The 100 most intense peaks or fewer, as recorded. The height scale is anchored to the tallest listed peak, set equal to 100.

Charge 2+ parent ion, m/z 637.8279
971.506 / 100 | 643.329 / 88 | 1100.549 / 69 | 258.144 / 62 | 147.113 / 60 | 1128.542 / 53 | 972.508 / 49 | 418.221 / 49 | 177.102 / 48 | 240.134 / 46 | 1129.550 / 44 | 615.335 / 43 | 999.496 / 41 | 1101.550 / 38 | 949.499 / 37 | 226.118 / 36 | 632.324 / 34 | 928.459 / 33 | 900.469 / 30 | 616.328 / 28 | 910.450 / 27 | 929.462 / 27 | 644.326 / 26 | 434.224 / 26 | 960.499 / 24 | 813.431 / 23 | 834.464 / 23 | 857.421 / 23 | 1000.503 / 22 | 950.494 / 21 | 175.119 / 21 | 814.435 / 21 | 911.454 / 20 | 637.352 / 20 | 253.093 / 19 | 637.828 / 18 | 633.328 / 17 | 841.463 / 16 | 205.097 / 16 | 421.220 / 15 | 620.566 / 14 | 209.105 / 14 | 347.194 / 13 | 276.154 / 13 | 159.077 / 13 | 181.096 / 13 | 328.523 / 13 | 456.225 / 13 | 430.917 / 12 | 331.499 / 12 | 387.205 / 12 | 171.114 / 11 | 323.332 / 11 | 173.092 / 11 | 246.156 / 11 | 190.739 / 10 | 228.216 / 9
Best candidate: GFGRPQPTSAEK
Probability correct: 0.99
PTMs: none | Error: -0.2 ppm | Explained intensity: 72% | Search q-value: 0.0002
Fragment ions: 147.113 y1, 159.077 internal-SA, 177.102 a2, 205.097 b2, 226.118 internal-PQ, 258.144 y2-H2O, 276.154 y2, 347.194 y3, 418.221 b4, 421.220 b8²⁺, 434.224 y4, 456.225 b9-NH3²⁺, 615.335 a6, 632.324 y6, 633.328 y6 iso1, 637.828 prec²⁺, 643.329 b6, 644.326 b6 iso1, 857.421 y8, 900.469 a9, 910.450 b9-H2O, 911.454 b9-H2O iso1, 928.459 b9, 929.462 b9 iso1, 971.506 a10, 972.508 a10 iso1, 999.496 b10, 1000.503 b10 iso1, 1100.549 a11, 1101.550 a11 iso1, 1128.542 b11, 1129.550 b11 iso1

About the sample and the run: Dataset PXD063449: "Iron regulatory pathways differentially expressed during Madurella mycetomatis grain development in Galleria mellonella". The sample derives from Madurella mycetomatis. Experimental condition: strain: MM55; material: mycelia; treatment: iron limitation; time: 7 days; medium: iron-deplete yeast nitrogen base with glucose and glutamine, pH 6.5; extract: SDS lysate, FASP tryptic digest. Proteins were proteolysed with trypsin. These are HCD spectra acquired on Q Exactive.